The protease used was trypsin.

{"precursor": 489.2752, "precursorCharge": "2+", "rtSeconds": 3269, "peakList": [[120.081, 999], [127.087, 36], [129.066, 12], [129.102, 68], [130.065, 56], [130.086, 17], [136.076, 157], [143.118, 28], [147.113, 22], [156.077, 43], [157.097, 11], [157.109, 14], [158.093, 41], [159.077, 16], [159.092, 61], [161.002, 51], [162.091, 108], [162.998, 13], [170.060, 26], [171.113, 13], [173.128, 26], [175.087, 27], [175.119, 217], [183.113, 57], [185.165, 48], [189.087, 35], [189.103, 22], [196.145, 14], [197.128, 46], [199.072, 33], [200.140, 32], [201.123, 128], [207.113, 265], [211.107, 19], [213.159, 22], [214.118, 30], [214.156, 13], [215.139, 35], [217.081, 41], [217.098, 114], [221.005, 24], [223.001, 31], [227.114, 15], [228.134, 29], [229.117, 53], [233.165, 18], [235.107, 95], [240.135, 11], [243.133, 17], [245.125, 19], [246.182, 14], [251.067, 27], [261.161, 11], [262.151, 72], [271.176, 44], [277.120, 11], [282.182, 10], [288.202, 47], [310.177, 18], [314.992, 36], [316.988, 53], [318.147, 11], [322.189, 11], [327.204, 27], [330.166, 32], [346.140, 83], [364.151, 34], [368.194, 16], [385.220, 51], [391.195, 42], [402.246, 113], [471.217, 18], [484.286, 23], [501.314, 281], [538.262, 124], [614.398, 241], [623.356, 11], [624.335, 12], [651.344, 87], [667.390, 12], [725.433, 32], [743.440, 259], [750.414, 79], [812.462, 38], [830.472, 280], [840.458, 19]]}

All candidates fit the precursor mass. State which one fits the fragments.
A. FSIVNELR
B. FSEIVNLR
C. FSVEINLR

The answer is B.

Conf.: 0.99
Peak assignments: 120.08 = F immonium, 157.11 = y1-H2O, 158.09 = y1-NH3, 175.12 = y1, 185.17 = IV-CO internal, 189.09 = SE-CO internal, 199.07 = SE-H2O internal, 200.14 = NL-CO internal, 207.11 = a2, 213.16 = IV internal, 214.12 = VN internal, 215.14 = EI-CO internal, 217.08 = SE internal, 217.10 = b2-H2O, 228.13 = NL internal, 235.11 = b2, 243.13 = EI internal, 271.18 = y2-NH3, 288.20 = y2, 327.20 = IVN internal, 330.17 = SEI internal, 346.14 = b3-H2O, 364.15 = b3, 385.22 = y3-NH3, 402.25 = y3, 484.29 = y4-NH3, 501.31 = y4, 614.40 = y5, 725.43 = y6-H2O, 743.44 = y6, 812.46 = y7-H2O, 830.47 = y7